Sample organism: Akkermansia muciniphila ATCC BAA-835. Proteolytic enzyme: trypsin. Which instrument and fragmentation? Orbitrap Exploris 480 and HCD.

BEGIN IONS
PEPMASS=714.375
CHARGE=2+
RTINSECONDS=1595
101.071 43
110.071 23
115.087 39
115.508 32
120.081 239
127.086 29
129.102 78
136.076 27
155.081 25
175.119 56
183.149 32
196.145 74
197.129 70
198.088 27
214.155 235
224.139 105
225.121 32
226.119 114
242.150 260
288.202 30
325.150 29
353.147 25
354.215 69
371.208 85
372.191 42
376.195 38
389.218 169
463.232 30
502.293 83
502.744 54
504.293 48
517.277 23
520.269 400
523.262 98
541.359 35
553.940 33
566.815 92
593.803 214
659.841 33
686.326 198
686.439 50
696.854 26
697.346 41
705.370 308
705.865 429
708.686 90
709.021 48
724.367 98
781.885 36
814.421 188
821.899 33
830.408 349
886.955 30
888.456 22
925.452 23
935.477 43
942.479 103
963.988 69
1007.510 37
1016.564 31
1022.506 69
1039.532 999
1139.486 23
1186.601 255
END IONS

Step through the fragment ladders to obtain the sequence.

The neutral mass of the precursor (m/z 714.375, 2+) is 1426.735 Da.

y ions, from the C-terminus, starting at water plus a proton (19.018):
y1 175.119: +156.101 = R
y3 376.195: +201.076 = possibly N + S
y4 523.262: +147.067 = F
y5 686.326: +163.064 = Y
y6 814.421: +128.095 = K
y7 942.479: +128.058 = Q
y8 1039.532: +97.053 = P
y9 1186.601: +147.069 = F
Remainder from the last y ion to MH+: 241.14 = possibly L/I + Q

b ladder from the N-terminus, baseline proton = 1.007:
b2 242.150: +241.143 = possibly L/I + Q
b3 389.218: +147.068 = F

So far the sequence reads [241.143 Da]FPQKYF[201.076 Da]R, with masses in place of the unread parts.

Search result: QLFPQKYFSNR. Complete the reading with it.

The gap of 241.143 is QL, calculated 241.143.
The gap of 201.076 is SN, calculated 201.075.
Total: 1426.736 Da calculated, 1426.735 Da from the precursor.

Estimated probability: 0.99
Annotated peaks:
mz,ion
175.12,y1
376.20,y3
523.26,y4
686.33,y5
814.42,y6
942.48,y7
1039.53,y8
520.27,y8++
1186.60,y9
593.80,y9++
242.15,b2
389.22,b3
925.45,y7-NH3
463.23,y7-NH3++
1022.51,y8-NH3
224.14,b2-H2O
225.12,b2-NH3
371.21,b3-H2O
372.19,b3-NH3
888.46,b7-NH3
101.07,a1
214.16,a2
705.37,p-H2O++
705.87,p-NH3++
226.12,internal-PQ
354.22,internal-PQK
517.28,internal-PQKY
120.08,Imm-F
136.08,Imm-Y